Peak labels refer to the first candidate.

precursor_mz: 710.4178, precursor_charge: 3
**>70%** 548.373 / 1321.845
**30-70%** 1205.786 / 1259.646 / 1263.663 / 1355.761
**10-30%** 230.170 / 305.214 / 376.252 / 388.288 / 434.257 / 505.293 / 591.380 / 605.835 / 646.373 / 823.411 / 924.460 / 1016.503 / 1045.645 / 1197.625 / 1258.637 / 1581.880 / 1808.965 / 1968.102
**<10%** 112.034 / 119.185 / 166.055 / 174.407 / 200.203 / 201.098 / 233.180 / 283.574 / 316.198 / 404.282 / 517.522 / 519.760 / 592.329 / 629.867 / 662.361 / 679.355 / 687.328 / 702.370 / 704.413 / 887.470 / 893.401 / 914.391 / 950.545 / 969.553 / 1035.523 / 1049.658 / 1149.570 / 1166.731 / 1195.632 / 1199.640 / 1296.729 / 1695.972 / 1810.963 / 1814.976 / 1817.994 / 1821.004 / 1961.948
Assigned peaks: 548.373 y2 | 1205.786 y5 | 434.257 b1 | 505.293 b2 | 592.329 b3 | 679.355 b4 | 823.411 b6 | 924.460 b7 | 1149.570 b9 | 1581.880 b10 | 704.413 precursor-H2O^3+ | 305.214 cleaved tag
Best candidate: (tmtpro)-EASSGSTPQK(tmtpro)PK(tmtpro), firm
Formula: C74[13C]21H160N18[15N]6O29 | Mass error: +0.3 ppm | Share of listed intensity explained: 31% | Bond coverage: 8 of 11 | Protein's organism: Mus musculus

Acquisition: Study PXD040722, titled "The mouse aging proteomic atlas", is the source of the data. The sample comes from Mus musculus. Sample details: strain: C57BL/6J; genotype: wild type; mixed in run: ages 6, 15, 24 and 30 months. The peptides result from digestion with trypsin. Mass spectrometer used: Orbitrap Fusion Lumos.